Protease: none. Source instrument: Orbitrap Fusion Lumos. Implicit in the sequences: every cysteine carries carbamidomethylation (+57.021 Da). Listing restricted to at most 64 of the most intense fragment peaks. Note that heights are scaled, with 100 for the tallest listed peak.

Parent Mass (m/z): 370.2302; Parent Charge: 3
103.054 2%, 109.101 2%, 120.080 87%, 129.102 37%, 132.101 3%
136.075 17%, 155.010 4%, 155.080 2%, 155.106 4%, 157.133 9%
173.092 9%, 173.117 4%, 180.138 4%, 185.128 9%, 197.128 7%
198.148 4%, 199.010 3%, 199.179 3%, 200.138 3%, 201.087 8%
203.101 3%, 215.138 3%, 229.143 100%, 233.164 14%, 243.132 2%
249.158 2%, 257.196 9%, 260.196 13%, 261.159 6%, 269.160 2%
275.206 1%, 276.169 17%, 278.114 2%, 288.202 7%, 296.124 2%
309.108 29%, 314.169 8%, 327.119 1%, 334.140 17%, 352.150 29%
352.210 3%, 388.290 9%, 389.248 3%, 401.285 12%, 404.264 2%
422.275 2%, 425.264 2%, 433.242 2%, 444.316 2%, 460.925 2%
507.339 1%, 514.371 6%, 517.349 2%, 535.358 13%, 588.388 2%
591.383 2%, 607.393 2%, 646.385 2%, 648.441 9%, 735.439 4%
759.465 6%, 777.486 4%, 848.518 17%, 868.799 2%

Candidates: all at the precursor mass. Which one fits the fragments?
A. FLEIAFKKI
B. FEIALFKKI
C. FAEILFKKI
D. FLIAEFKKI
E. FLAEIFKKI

Answer: E

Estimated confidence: 99%
Fragment matches: 120.080 [F immonium], 132.101 [y(1)], 233.164 [a(2)], 260.196 [y(2)], 261.159 [b(2)], 314.169 [internal LAE], 388.290 [y(3)], 389.248 [y(6)^2], 404.264 [internal FKK], 517.349 [y(4)-H2O], 535.358 [y(4)], 648.441 [y(5)], 777.486 [y(6)], 848.518 [y(7)]